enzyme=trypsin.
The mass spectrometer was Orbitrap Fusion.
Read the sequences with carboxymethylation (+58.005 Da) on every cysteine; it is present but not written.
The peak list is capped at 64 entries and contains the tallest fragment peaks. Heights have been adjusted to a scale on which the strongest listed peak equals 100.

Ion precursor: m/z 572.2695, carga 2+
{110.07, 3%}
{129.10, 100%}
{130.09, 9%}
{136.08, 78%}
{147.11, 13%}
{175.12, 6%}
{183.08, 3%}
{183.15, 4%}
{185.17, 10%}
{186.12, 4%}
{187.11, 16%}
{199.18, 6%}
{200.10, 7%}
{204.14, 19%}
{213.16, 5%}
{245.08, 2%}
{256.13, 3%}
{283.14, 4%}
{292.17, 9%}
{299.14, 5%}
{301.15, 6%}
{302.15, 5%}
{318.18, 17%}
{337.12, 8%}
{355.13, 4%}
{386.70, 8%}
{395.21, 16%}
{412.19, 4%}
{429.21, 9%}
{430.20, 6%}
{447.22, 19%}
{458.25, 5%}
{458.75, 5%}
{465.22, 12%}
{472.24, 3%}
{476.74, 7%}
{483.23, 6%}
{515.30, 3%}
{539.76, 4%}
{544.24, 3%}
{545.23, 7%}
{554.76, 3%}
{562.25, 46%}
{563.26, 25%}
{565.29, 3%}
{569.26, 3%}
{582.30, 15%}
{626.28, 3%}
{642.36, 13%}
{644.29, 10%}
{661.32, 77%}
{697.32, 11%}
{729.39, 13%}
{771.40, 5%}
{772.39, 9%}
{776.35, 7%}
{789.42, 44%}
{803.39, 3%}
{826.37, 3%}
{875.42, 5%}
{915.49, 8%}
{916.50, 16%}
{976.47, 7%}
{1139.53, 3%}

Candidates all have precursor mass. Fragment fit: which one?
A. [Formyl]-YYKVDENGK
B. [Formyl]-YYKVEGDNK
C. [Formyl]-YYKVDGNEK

A, sequence [Formyl]-YYKVDENGK. Matched b and y ions per candidate: 14 for A, 9 for B and 11 for C.

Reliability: 90%
Peak annotations: 147.11 = y1, 204.14 = y2, 318.18 = y3, 447.22 = y4, 562.25 = y5, 661.32 = y6, 789.42 = y7, 395.21 = y7^2+, 476.74 = y8^2+, 355.13 = b2, 483.23 = b3, 582.30 = b4, 697.32 = b5, 826.37 = b6, 129.10 = y1-H2O, 130.09 = y1-NH3, 186.12 = y2-H2O, 187.11 = y2-NH3, 301.15 = y3-NH3, 429.21 = y4-H2O, 430.20 = y4-NH3, 544.24 = y5-H2O, 545.23 = y5-NH3, 644.29 = y6-NH3, 771.40 = y7-H2O, 772.39 = y7-NH3, 386.70 = y7-NH3^2+, 337.12 = b2-H2O, 465.22 = b3-H2O, 245.08 = int DE, 292.17 = int YK, 472.24 = int KVDE, 136.08 = Imm-Y